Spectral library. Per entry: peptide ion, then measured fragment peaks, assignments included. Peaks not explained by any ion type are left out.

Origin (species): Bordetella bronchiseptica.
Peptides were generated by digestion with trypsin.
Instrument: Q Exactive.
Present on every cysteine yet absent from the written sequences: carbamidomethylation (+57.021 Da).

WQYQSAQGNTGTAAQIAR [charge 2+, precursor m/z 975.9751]
<peaks>
101.071/12 Imm-Q
136.076/27 Imm-Y
159.092/100 Imm-W
175.119/24 y1
198.088/4 QS-H2O internal
200.103/4 AQ internal
216.098/5 QS internal
246.156/22 y2
264.135/6 QY-CO internal
287.149/7 a2
292.129/28 QY internal
298.119/49 b2-NH3
315.145/83 b2
359.240/14 y3
361.151/5 YQS-H2O internal
379.161/7 YQS internal
420.189/5 QYQ internal
450.198/4 YQSA internal
461.183/5 b3-NH3
478.209/18 b3
487.300/12 y4
558.337/15 y5
589.240/4 b4-NH3
606.268/4 b4
629.374/14 y6
730.422/8 y7
787.442/27 y8
888.491/21 y9
1002.535/16 y10
1042.535/6 y11-NH3
1059.555/73 y11
1170.592/10 y12-NH3
1187.614/44 y12
1258.652/35 y13
1327.682/4 y14-H2O
1328.662/8 y14-NH3
1345.686/58 y14
1456.724/9 y15-NH3
1473.742/23 y15
1619.785/4 y16-NH3
1636.808/34 y16
</peaks>
Confidence: 99%